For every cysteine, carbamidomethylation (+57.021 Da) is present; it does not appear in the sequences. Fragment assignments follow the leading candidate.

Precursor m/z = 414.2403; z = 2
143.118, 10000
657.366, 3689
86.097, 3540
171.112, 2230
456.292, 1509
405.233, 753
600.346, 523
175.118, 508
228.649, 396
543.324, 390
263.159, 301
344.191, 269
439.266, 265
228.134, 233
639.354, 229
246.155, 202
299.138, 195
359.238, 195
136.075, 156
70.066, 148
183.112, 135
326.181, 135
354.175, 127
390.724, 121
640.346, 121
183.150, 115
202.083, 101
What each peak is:
- y1, 175.118
- y2, 246.155
- y3, 359.238
- y4, 456.292
- y4^2+, 228.649
- y5, 543.324
- y6, 600.346
- y7, 657.366
- b2, 171.112
- b3, 228.134
- y4-NH3, 439.266
- y5-H2O^2+, 263.159
- y7-H2O, 639.354
- y7-NH3, 640.346
- b5-H2O, 354.175
- a2, 143.118
- p-H2O^2+, 405.233
- internal-GGS, 202.083
- imm(P), 70.066
- imm(L/I), 86.097
Top hit: GLGGSPLAR (99%)
Modified residues: none
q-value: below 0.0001
Protein: Bifunctional cytochrome P450/NADPH--P450 reductase (BATR1942_01195, A0ABN3Z921)
Protein positions: 661-669
Organism: Bacillus atrophaeus
Measured neutral mass: 826.466 Da
Residues the ladder does not order: G1-L2

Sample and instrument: Taxon: Bacillus atrophaeus ATCC 9372. Sample details: strain: ATCC 9372; material: spores; extract: SDS-PAGE single band, trypsin digest. Digestion enzyme: trypsin. Spectrometer: Q Exactive HF.